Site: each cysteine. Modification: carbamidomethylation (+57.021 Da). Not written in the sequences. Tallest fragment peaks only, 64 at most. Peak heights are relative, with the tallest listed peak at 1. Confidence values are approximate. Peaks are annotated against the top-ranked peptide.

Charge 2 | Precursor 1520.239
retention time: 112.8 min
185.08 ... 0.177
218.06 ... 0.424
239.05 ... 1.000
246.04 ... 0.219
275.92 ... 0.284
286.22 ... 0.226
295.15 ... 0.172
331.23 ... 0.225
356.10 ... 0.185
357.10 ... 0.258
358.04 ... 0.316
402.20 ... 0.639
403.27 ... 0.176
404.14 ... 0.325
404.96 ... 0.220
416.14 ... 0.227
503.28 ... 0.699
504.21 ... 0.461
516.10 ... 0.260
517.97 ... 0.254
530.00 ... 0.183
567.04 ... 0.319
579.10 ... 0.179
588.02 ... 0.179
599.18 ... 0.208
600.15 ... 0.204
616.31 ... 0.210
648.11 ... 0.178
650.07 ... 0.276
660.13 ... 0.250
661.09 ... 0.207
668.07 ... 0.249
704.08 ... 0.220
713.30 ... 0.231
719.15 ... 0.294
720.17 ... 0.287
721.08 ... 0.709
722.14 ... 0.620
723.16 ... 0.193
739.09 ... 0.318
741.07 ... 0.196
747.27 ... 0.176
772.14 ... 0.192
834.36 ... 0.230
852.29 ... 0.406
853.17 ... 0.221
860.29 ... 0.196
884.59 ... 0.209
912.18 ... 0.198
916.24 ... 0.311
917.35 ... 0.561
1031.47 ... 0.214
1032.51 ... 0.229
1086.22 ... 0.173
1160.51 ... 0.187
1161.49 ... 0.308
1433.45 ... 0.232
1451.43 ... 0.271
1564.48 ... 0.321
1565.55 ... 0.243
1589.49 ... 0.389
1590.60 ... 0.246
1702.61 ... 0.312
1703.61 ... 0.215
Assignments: 218.06 = y2, 331.23 = y3, 402.20 = y4, 503.28 = y5, 616.31 = y6, 860.29 = y8, 917.35 = y9, 1032.51 = y10, 1161.49 = y11, 1589.49 = y15, 1702.61 = y16, 916.24 = y17^2, 275.92 = b2, 404.14 = b3, 567.04 = b4, 668.07 = b5, 739.09 = b6, 852.29 = b7, 599.18 = y6-NH3, 650.07 = b5-H2O, 721.08 = b6-H2O, 834.36 = b7-H2O, 1433.45 = b12-NH3, 403.27 = y4 isotope, 853.17 = b7 isotope, 1590.60 = y15 isotope, 1703.61 = y16 isotope
Best match: DCQYTALLEDKILAEDEDGN(+0.98)EITALAK
Confidence: 80%
Precursor neutral mass: 3038.463 Da

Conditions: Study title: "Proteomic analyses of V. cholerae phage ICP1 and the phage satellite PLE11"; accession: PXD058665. Organisms in this study: Vibrio cholerae O1 biovar El Tor str. N16961 and Vibrio phage ICP1_2006_E. The sample: strain: ICP1_2006_Dha_E deltaCRISPR deltacas2-3; material: purified ICP1 virions; genotype: PLE-negative host; treatment: infection with ICP1_2006_Dha_E deltaCRISPR deltacas2-3 at MOI 2.5. Proteins were digested with trypsin. MS2 spectra: HCD, acquired on Orbitrap Fusion Lumos. MS2 resolution: low (0.5 m/z tolerance).